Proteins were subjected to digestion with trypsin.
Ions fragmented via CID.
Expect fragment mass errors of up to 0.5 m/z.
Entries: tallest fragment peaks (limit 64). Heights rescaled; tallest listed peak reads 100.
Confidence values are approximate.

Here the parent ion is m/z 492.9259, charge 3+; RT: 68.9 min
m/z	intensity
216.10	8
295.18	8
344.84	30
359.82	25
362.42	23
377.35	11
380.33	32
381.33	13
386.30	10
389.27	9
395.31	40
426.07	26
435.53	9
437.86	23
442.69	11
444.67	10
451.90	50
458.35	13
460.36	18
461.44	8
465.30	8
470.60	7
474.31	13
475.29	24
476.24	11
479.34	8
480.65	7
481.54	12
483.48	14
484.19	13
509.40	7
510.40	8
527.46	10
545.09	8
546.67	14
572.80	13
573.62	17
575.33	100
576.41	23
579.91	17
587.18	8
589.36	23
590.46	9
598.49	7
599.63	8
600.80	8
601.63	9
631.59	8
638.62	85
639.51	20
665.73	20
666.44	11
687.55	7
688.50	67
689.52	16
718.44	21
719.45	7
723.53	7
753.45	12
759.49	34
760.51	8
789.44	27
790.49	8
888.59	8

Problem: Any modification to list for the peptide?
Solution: Nope.

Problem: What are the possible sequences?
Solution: SKELMEALDALEK
Confidence: 0.99

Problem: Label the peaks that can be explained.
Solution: b2 216.10 | b5 2+ 295.18 | y6 2+ 344.84 | b6 2+ 359.82 | y7 2+ 380.33 | y3 389.27 | b7 2+ 395.31 | b8 2+ 451.90 | b4 458.35 | y4 460.36 | b9 2+ 509.40 | y9 2+ 510.40 | b10 2+ 545.09 | y5 575.33 | y5 isotope 576.41 | b5 589.36 | b5 isotope 590.46 | b11 2+ 601.63 | y11 2+ 631.59 | y6 688.50 | y6 isotope 689.52 | b6 718.44 | b6 isotope 719.45 | y7 759.49 | y7 isotope 760.51 | b7 789.44 | b7 isotope 790.49 | y8 888.59